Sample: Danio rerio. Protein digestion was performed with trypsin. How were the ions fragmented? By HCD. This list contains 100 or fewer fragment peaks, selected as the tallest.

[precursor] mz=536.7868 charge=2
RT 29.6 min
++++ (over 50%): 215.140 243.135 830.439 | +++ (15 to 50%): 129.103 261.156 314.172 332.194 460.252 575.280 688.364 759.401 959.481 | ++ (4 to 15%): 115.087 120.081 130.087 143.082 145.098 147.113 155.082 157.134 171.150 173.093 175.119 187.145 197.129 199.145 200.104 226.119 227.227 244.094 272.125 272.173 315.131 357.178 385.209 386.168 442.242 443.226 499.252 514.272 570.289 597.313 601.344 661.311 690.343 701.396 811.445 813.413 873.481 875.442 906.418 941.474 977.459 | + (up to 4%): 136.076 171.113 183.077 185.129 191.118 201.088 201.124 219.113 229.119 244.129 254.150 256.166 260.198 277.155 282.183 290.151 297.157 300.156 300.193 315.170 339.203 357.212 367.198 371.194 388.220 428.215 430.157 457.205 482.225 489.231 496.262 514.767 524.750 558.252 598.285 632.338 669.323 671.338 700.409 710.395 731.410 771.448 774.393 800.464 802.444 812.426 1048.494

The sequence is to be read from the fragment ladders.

In neutral form, the 2+ precursor at m/z 536.7868 has a mass of 1071.559 Da.

y ladder, read from the C-terminal end, beginning with water plus a proton (19.018):
y1 147.113: +128.095 = K
y2 261.156: +114.043 = N
y3 332.194: +71.038 = A
y4 460.252: +128.058 = Q
y5 575.280: +115.028 = D
y6 688.364: +113.084 = L/I
y7 759.401: +71.037 = A
y8 830.439: +71.038 = A
y9 959.481: +129.042 = E
Delta (MH+ - last y): 113.09 = L/I

b series (read from the N-terminus; start 1.007, a proton):
b2 243.135: +242.128 = a mass that would fit E + L/I, or K + N
b3 314.172: +71.037 = A
b4 385.209: +71.037 = A

Answer: the peptide is LEAAIDQANK, with calculated mass 1071.556 Da. Telling L from I takes more than these masses.

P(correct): 0.99
Annotated peaks:
y(1) 147.113
y(2) 261.156
y(3) 332.194
y(4) 460.252
y(5) 575.280
y(6) 688.364
y(7) 759.401
y(8) 830.439
y(9) 959.481
b(2) 243.135
b(3) 314.172
b(4) 385.209
y(1)-H2O 129.103
y(1)-NH3 130.087
y(2)-NH3 244.129
y(3)-NH3 315.170
y(4)-H2O 442.242
y(4)-NH3 443.226
y(5)-NH3 558.252
y(6)-NH3 671.338
y(8)-NH3 813.413
y(9)-H2O 941.474
b(4)-H2O 367.198
a(2) 215.140
a(4) 357.212
int(AA-CO) 115.087
int(AA) 143.082
int(AI-CO) 157.134
int(EA-CO) 173.093
int(EA-H2O) 183.077
int(AI) 185.129
int(QA) 200.104
int(EA) 201.088
int(ID-CO) 201.124
int(ID) 229.119
int(DQ) 244.094
int(AAI) 256.166
int(EAA) 272.125
int(AID) 300.156
int(DQA) 315.131
int(IDQ) 357.178
int(AAID) 371.194
int(AIDQ) 428.215